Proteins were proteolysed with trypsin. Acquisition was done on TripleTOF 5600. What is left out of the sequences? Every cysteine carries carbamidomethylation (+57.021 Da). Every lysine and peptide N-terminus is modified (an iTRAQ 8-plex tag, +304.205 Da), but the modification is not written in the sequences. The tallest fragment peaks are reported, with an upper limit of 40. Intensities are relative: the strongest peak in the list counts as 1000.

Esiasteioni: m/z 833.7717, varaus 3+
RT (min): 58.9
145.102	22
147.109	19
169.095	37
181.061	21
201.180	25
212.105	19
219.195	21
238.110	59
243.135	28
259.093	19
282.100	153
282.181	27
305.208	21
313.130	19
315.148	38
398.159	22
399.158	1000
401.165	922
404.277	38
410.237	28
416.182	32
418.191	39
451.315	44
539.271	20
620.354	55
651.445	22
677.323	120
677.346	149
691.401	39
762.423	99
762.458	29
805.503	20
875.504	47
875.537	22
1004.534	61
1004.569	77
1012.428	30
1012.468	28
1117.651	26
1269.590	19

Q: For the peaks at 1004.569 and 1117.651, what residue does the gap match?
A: The distance between the peaks is 113.082, which fits the residue mass of leucine or isoleucine (L/I), 113.084.

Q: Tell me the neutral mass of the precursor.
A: With 1.00728 as the proton mass, (m/z − 1.00728) × 3 = 2498.293 Da.

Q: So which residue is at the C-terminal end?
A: Arginine, i.e. R.

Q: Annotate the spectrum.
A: 404.277 -> b1, 620.354 -> b3, 677.346 -> y6, 691.401 -> b4, 762.423 -> b5, 875.504 -> b6, 1004.569 -> b7, 1012.468 -> y9, 1117.651 -> b8, 1269.590 -> y12

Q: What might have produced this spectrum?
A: VTDAAIELLGSLGYDPNYGAR (secure)

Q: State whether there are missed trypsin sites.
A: Missed cleavages: none.

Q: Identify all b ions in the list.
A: b1, b3, b4, b5, b6, b7 and b8.